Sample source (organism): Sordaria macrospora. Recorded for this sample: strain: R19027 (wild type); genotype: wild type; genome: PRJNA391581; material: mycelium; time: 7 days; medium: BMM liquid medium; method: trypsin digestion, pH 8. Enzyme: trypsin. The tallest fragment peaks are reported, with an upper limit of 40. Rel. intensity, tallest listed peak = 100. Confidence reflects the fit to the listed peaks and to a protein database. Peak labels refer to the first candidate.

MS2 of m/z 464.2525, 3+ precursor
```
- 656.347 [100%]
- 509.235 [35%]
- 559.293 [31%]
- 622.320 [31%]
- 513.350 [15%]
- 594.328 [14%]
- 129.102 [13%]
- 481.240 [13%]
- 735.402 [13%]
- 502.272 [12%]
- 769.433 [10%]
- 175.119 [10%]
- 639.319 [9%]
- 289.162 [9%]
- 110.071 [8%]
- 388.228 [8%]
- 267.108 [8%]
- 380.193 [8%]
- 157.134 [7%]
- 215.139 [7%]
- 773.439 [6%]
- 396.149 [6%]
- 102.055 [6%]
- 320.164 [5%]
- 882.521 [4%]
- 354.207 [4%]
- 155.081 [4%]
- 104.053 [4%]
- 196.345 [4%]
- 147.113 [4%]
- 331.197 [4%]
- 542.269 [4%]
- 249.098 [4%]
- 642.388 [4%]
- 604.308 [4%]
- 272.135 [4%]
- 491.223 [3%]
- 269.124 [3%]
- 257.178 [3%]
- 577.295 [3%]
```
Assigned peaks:
175.119 y1 +R
289.162 y2 +N
388.228 y3 +V
502.272 y4 +N
559.293 y5 +G
656.347 y6 +P
769.433 y7 +L
882.521 y8 +I
509.235 b4
622.320 b5 +I
735.402 b6 +L
272.135 y2-NH3
542.269 y5-NH3
639.319 y6-NH3
320.164 y6-NH3^2+
491.223 b4-H2O
604.308 b5-H2O
215.139 a2
481.240 a4
594.328 a5
155.081 internal PG
249.098 internal EH-H2O
267.108 internal EH
269.124 internal PGN
380.193 internal EHI
396.149 internal EEH
102.055 imm E
110.071 imm H
Sequences that fit:
1) LEEHILPGNVNR | very strong, 98%
Chemical formula: C60H99N19O19
Calculated mass: 1389.7365 Da
Error: -0.6 ppm
Share of listed intensity explained: 84%
Bond coverage: 8 of 11
Neutral mass: 1389.736 Da